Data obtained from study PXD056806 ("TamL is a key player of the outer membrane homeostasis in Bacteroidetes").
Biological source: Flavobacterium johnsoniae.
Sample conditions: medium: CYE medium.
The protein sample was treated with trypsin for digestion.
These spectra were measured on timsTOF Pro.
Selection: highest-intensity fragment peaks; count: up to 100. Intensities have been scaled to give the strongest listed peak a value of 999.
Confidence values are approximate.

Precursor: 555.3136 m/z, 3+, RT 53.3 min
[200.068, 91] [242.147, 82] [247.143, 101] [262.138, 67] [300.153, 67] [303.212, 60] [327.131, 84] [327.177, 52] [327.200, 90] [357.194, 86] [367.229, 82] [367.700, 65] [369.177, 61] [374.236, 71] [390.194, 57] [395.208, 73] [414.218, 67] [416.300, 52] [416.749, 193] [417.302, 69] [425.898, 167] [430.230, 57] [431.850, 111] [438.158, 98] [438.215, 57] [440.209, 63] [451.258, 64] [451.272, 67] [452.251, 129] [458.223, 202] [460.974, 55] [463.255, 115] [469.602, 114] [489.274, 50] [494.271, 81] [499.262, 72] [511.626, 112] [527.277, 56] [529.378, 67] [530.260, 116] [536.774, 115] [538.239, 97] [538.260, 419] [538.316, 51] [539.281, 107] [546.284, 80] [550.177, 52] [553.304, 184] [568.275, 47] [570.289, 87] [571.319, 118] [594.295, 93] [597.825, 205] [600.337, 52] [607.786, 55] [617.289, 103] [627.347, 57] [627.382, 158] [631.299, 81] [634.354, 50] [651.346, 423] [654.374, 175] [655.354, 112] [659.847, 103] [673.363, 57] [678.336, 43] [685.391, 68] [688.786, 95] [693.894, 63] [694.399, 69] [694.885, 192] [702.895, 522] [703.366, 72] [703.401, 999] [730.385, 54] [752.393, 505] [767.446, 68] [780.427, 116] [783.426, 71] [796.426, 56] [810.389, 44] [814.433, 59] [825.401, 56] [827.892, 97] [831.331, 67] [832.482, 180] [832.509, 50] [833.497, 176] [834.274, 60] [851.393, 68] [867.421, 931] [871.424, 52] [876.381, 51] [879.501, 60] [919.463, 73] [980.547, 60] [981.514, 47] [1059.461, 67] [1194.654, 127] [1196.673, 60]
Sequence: MKPINTFSSELLRK
Certainty: confident, 99%
Chemical formula: C74H126N20O21S
Precursor mass error: +3.8 ppm
Intensity explained: 17%
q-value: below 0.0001
From protein: Cytochrome c-type biogenesis protein CcsB (SAMN05444388_11031, A0A1M5SLW5)
Neutral mass: 1662.919 Da
Order not fixed by the main ion series: M1-K2, N5-F7, S9-E10, R13-K14
What each peak is: 303.212 (y2), 357.194 (b3), 416.300 (y3), 416.749 (y7²⁺), 529.378 (y4), 568.275 (b10²⁺), 597.825 (y10²⁺), 654.374 (y11²⁺), 693.894 (y12-H2O²⁺), 694.399 (y12-H2O²⁺ iso1), 702.895 (y12²⁺), 814.433 (b7-H2O), 832.482 (y7), 919.463 (b8), 1194.654 (y10)
Probable co-eluting peptide: AGIDTITFDR (2+), giving 242.147 (b3), 458.223 (b5), 538.260 (y4), 651.346 (y5), 752.393 (y6), 867.421 (y7)